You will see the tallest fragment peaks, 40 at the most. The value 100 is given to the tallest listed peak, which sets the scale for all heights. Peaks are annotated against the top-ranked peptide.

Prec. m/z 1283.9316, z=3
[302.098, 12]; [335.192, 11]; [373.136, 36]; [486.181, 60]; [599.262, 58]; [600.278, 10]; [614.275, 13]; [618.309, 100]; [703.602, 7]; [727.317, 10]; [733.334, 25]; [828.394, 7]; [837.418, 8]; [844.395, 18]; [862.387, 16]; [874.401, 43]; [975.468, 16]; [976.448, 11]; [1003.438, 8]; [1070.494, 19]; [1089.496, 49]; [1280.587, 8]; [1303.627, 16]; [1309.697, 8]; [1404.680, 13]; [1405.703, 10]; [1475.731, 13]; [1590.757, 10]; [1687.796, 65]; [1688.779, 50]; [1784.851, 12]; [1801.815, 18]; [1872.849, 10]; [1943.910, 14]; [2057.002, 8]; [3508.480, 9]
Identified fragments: 335.192 = y3 | 618.309 = y6 | 733.334 = y7 | 862.387 = y8 | 975.468 = y9 | 1089.496 = y10 | 1303.627 = y12 | 1404.680 = y13 | 1475.731 = y14 | 1590.757 = y15 | 1687.796 = y16 | 844.395 = y16++ | 1801.815 = y17 | 1872.849 = y18 | 1943.910 = y19 | 2057.002 = y20 | 486.181 = b5 | 599.262 = b6 | 727.317 = b7 | 874.401 = b8 | 1003.438 = b9 | 1784.851 = y17-NH3 | 302.098 = int(ADD) | 373.136 = int(AADD)
What it could be:
1) [Acetyl]-AAADDLQFEEFGDGATLLAANPDATTINIEDPGETSK: 99%
Modifications: acetylation on the N-terminus | Error: -0.6 ppm | Backbone bonds with an ion: 20 of 36 | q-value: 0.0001 | Protein match: Protein YIPF (Yipf1, A0A8C2LMG4) | Protein positions: 2-38 | Precursor neutral mass: 3848.773 Da | Order not fixed by the main ion series: A1-D5, E10-L17, T26-I27, P32-E34, T35-K37

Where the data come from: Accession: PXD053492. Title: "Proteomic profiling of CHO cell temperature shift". Source organism: Cricetulus griseus. Sample details: strain: CHO-K1 (monoclonal antibody producing); material: cells; medium: SFM-II; treatment: temperature shift to 31 °C. Enzyme used for proteolysis: trypsin. Acquired on Orbitrap Eclipse with HCD.